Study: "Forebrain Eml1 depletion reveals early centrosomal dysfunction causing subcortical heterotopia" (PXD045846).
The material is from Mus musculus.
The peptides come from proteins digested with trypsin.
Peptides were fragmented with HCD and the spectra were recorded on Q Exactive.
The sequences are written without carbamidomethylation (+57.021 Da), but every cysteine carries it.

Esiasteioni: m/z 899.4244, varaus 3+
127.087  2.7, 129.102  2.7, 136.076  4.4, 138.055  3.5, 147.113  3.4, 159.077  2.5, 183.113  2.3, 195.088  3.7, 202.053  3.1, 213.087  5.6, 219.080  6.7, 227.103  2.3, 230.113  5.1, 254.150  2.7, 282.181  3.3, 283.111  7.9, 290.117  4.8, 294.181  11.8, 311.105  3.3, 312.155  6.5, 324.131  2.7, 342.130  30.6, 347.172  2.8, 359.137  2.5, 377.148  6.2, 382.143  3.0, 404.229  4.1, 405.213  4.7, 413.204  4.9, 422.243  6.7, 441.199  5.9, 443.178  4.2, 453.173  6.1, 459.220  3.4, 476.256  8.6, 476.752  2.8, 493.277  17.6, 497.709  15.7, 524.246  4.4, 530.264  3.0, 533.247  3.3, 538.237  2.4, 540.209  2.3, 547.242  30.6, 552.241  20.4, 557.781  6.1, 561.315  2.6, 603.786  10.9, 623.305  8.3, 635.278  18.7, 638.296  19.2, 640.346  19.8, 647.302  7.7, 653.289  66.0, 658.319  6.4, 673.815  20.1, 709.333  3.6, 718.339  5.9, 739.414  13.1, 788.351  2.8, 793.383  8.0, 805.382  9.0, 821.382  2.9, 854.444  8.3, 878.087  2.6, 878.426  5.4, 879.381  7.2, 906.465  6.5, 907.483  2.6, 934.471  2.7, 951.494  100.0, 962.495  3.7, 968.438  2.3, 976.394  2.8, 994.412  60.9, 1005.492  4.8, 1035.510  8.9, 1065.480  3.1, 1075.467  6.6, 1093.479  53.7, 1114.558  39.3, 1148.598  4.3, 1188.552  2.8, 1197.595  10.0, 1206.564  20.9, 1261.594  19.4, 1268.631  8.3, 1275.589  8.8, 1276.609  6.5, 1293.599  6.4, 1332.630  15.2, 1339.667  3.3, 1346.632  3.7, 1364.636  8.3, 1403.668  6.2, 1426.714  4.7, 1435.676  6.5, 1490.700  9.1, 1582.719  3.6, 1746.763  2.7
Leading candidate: HGEEVTPEDVLSAAM[Oxidation]YPDVFAQFK
Chance of being right: 99%
Share of listed intensity explained: 88% | Bonds covered: 21 of 23 | Neutral mass: 2695.251 Da | Residues the ladder does not order: H1-G2, P7-E8
Peak assignments: 129.102 -> y1-H2O; 136.076 -> Y immonium; 147.113 -> y1; 159.077 -> internal-SA; 195.088 -> b2; 213.087 -> internal-PD; 219.080 -> internal-AM[Oxidation]; 227.103 -> internal-PE; 230.113 -> internal-SAA; 283.111 -> internal-M[Oxidation]Y-CO; 290.117 -> internal-AAM[Oxidation]; 294.181 -> y2; 311.105 -> internal-M[Oxidation]Y; 312.155 -> internal-PDV; 324.131 -> b3; 342.130 -> internal-PED; 347.172 -> internal-FAQ; 377.148 -> internal-SAAM[Oxidation]; 382.143 -> internal-AM[Oxidation]Y; 404.229 -> y3-H2O; 405.213 -> y3-NH3; 422.243 -> y3; 441.199 -> internal-PEDV; 443.178 -> internal-TPED; 453.173 -> b4; 493.277 -> y4; 497.709 -> b9^2+; 524.246 -> a5; 530.264 -> internal-PDVFA; 538.237 -> b10-H2O^2+; 547.242 -> b10^2+; 552.241 -> b5; 557.781 -> y9^2+; 603.786 -> b11^2+; 635.278 -> b6-H2O; 638.296 -> b12-H2O^2+; 640.346 -> y5; 647.302 -> b12^2+; 653.289 -> b6; 658.319 -> internal-PDVFAQ; 673.815 -> b13-H2O^2+; 709.333 -> b14-H2O^2+; 718.339 -> b14^2+; 739.414 -> y6; 793.383 -> y14-H2O^2+; 854.444 -> y7; 878.087 -> prec-CH4SO^3+; 878.426 -> prec-CH4SO^3+ iso1; 879.381 -> b8; 934.471 -> y8-NH3; 951.494 -> y8; 976.394 -> b9-H2O; 994.412 -> b9; 1065.480 -> a10; 1075.467 -> b10-H2O; 1093.479 -> b10; 1114.558 -> y9; 1188.552 -> b11-H2O; 1197.595 -> y10-CH4SO; 1206.564 -> b11; 1261.594 -> y10; 1268.631 -> y11-CH4SO; 1275.589 -> b23^2+; 1293.599 -> b12; 1332.630 -> y11; 1339.667 -> y12-CH4SO; 1346.632 -> b13-H2O; 1364.636 -> b13; 1403.668 -> y12; 1435.676 -> b14; 1490.700 -> y13; 1582.719 -> b15